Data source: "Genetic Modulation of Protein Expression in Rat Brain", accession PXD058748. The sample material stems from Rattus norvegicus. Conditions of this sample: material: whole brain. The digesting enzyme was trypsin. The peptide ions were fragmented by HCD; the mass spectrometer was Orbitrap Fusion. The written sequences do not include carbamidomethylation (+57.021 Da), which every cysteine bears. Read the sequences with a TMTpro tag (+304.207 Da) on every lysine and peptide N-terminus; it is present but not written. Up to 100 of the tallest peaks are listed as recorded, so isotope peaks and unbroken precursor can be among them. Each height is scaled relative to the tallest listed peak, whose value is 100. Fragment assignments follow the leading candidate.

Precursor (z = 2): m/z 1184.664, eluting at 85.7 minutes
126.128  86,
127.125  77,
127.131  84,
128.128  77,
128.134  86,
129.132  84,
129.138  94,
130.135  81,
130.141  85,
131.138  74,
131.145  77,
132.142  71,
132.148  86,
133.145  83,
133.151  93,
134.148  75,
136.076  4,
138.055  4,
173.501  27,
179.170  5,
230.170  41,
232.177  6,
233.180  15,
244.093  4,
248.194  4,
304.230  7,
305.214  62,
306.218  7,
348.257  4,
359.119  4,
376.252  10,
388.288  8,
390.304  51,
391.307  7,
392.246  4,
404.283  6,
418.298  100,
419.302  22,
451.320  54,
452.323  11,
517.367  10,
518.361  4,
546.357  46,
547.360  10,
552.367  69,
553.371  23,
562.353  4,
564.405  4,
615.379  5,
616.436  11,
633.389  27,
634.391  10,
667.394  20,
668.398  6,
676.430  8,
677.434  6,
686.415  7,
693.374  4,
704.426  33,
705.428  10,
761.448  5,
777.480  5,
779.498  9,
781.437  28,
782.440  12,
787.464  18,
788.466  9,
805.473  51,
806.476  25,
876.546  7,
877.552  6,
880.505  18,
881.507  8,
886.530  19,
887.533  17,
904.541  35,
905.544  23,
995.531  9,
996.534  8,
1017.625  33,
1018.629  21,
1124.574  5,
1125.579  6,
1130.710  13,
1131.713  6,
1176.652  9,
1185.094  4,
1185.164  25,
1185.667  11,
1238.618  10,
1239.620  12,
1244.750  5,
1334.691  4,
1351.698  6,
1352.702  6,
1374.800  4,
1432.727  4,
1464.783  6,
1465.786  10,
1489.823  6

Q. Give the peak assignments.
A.
126.128: reporter
127.125: reporter
127.131: reporter
128.128: reporter
128.134: reporter
129.132: reporter
129.138: reporter
130.135: reporter
130.141: reporter
131.138: reporter
131.145: reporter
132.142: reporter
132.148: reporter
133.145: reporter
133.151: reporter
134.148: reporter
244.093: NE internal
305.214: intact tag
306.218: intact tag isotope
359.119: NED internal
390.304: a1
391.307: a1 isotope
418.298: b1
419.302: b1 isotope
451.320: y1
452.323: y1 isotope
518.361: a2
546.357: b2
547.360: b2 isotope
552.367: y2
553.371: y2 isotope
615.379: b3-H2O
633.389: b3
634.391: b3 isotope
667.394: y3
668.398: y3 isotope
676.430: a4
677.434: a4 isotope
686.415: b4-H2O
704.426: b4
705.428: b4 isotope
777.480: a5
781.437: y4
782.440: y4 isotope
787.464: b5-H2O
788.466: b5-H2O isotope
805.473: b5
806.476: b5 isotope
876.546: a6
877.552: a6 isotope
880.505: y5
881.507: y5 isotope
886.530: b6-H2O
887.533: b6-H2O isotope
904.541: b6
905.544: b6 isotope
995.531: y6
996.534: y6 isotope
1017.625: b7
1018.629: b7 isotope
1124.574: y7
1125.579: y7 isotope
1130.710: b8
1131.713: b8 isotope
1238.618: y8
1239.620: y8 isotope
1244.750: b9
1351.698: y9
1352.702: y9 isotope
1464.783: y10
1465.786: y10 isotope

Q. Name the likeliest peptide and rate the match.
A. IQSATVLLNEDVNDTK
Conf.: firm, 99%
Lower-ranked matches: none